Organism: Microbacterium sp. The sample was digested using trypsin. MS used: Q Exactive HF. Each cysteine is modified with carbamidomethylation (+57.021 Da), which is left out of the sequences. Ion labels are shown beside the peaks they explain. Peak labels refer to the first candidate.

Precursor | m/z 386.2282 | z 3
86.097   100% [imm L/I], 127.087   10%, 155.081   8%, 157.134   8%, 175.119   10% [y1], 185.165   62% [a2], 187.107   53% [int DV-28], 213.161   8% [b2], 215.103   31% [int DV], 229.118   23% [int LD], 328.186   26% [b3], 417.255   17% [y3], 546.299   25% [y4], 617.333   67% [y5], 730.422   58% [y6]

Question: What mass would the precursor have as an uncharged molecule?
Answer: Neutral mass = 3 × (m/z − 1.00728) = 1155.663 Da.

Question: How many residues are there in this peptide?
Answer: It contains 10 residues.

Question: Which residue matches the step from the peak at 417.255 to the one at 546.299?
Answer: For a gap of 129.044, the match is glutamate (E), with residue mass 129.043.

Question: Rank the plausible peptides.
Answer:
1) VLDVLAEKNR - 99%

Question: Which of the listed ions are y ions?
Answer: y1, y3, y4, y5 and y6.